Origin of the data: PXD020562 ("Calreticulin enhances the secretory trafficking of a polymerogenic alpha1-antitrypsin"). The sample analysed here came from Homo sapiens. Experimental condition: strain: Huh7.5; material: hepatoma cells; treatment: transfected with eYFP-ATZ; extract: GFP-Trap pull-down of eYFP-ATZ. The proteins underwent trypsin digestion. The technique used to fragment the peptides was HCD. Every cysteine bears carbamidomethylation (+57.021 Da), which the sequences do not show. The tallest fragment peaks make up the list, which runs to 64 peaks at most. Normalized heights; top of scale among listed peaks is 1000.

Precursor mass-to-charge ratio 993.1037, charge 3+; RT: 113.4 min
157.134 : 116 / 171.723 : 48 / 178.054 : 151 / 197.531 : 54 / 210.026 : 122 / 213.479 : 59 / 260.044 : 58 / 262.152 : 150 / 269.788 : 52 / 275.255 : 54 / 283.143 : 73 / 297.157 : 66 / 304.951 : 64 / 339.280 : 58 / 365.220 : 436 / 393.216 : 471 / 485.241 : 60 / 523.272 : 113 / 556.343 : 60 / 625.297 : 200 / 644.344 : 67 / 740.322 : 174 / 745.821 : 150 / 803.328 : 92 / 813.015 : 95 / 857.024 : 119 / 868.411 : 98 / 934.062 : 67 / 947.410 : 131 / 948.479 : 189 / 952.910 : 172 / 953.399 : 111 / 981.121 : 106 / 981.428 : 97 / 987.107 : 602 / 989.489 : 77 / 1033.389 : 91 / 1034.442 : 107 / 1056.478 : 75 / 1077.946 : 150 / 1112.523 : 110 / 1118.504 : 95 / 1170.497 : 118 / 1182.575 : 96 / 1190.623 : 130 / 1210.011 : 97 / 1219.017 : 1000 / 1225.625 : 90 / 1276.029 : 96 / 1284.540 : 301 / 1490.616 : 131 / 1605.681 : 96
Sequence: not identified
Neutral mass: 2976.289 Da